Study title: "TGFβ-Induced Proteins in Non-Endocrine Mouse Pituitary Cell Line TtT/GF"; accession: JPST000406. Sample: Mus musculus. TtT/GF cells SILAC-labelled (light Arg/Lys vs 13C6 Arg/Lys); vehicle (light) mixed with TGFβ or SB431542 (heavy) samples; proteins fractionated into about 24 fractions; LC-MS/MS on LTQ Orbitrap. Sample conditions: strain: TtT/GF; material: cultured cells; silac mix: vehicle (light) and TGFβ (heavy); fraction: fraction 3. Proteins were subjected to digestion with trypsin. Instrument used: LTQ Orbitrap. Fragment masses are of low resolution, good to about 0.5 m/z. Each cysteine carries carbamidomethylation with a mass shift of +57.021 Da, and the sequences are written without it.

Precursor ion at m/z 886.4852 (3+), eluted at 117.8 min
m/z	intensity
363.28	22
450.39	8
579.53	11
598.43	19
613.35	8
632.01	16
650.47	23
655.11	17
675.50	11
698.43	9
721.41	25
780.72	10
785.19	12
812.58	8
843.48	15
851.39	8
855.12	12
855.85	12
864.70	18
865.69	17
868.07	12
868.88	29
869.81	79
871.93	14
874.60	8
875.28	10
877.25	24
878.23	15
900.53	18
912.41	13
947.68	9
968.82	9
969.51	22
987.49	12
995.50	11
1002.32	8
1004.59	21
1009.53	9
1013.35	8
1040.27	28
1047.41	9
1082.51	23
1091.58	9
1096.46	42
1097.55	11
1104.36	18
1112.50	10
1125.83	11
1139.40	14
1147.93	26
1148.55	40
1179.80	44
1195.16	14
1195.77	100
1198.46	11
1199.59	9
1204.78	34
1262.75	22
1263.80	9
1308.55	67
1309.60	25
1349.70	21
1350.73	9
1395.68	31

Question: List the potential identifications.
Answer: NANPSELEQIVLSPAFILAAESLPK(+6)
Estimated confidence: very strong, 99%

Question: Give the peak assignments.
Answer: 363.28 y(3), 450.39 y(4), 579.53 y(5), 650.47 y(6), 721.41 y(7), 947.68 y(9), 1262.75 y(12), 632.01 y(12)²⁺, 1349.70 y(13), 675.50 y(13)²⁺, 1179.80 y(22)²⁺, 613.35 b(6), 1096.46 b(10), 1308.55 b(12), 655.11 b(12)²⁺, 1395.68 b(13), 855.85 b(16)²⁺, 912.41 b(17)²⁺, 969.51 b(18)²⁺, 1004.59 b(19)²⁺, 1040.27 b(20)²⁺, 1148.55 b(22)²⁺, 1204.78 b(23)²⁺, 698.43 b(13)²⁺ or a(7), 1195.77 b(11) or b(23)-H2O²⁺, 1097.55 b(10) isotope, 1263.80 y(12) isotope, 1309.60 b(12) isotope, 1350.73 y(13) isotope

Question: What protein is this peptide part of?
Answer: Collagen alpha-3(VI) chain (Col6a3, E9PWQ3), residues 976 to 1000.

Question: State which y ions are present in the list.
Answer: y3, y4, y5, y6, y7, y9, y12, y13 and y22.